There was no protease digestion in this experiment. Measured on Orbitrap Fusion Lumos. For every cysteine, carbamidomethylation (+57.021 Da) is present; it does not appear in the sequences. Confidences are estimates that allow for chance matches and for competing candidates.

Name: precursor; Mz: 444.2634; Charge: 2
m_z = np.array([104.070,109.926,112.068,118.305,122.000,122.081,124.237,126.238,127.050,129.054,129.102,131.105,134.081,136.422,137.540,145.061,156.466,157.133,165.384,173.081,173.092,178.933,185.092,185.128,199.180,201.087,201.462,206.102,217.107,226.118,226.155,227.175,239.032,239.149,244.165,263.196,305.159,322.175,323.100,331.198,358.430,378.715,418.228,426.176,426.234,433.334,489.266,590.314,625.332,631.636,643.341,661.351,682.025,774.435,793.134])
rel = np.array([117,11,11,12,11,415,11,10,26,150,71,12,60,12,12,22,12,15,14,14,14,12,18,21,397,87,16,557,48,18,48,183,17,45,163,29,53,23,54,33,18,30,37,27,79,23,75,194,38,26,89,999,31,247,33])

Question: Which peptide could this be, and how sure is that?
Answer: LLATASSPK [near certain]

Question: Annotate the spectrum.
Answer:
* 244.165 = y2+
* 331.198 = y3+
* 418.228 = y4+
* 489.266 = y5+
* 590.314 = y6+
* 661.351 = y7+
* 774.435 = y8+
* 227.175 = b2+
* 129.102 = y1-H2O+
* 226.155 = y2-H2O+
* 643.341 = y7-H2O+
* 322.175 = y7-H2O++
* 378.715 = y8-H2O++
* 199.180 = a2+
* 157.133 = internal LA-CO
* 173.092 = internal AT
* 185.092 = internal SP
* 185.128 = internal LA

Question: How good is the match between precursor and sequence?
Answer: With a calculated m/z of 444.2635, the error comes to -0.2 ppm.